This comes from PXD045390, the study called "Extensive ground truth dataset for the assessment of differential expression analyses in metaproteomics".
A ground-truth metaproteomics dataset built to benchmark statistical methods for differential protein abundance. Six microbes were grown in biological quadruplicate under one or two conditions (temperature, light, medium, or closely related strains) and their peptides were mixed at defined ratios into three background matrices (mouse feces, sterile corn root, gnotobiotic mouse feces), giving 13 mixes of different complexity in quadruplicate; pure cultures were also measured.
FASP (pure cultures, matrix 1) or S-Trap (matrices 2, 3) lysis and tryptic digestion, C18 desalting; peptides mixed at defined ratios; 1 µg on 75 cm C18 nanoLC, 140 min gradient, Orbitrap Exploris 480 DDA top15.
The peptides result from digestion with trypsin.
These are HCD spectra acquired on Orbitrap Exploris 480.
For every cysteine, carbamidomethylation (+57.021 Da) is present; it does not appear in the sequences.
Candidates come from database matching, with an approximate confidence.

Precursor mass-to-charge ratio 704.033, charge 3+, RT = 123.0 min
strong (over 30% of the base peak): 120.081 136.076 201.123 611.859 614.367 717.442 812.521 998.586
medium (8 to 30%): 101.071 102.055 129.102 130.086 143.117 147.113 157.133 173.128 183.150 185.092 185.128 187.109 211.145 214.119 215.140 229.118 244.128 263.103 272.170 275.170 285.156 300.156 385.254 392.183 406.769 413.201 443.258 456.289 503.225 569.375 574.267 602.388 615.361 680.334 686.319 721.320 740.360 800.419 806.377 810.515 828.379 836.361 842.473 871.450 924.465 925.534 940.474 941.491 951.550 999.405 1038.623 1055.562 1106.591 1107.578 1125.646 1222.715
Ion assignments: 147.113 y1 +K, 275.170 y3 +AG, 602.388 y6 +LTI, 812.521 y8 +PI, 406.769 y8++, 998.586 y10 +DA, 503.225 b4, 574.267 b5 +A, 721.320 b6 +F, 836.361 b7 +D, 999.405 b8 +Y, 129.102 y1-H2O, 130.086 y1-NH3, 187.109 y2-NH3, 300.156 int LDA, 392.183 int DYL, 101.071 Imm-Q, 120.081 Imm-F, 136.076 Imm-Y
Best candidate: VM[+15.9949]QQAFDYLDAPILTIAGK [confident, 99%]
Modified residues: oxidation on M2 | Molecular formula: C96H152N22O29S | Calculated mass: 2109.0816 Da | Bond coverage: 10 of 18 | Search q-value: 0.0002 | Precursor neutral mass: 2109.077 Da | Stretches of unproven order: V1-Q4, D10-A11, P12-I13, L14-I16, A17-G18
Probable co-eluting peptide: ALPSLDQLLALPR, 2+, precursor 703.92. Ions: 185.128 b2, 272.170 y2, 385.254 y3, 456.289 y4, 569.375 y5, 810.515 y7, 951.550 b9, 1038.623 y9, 1222.715 y11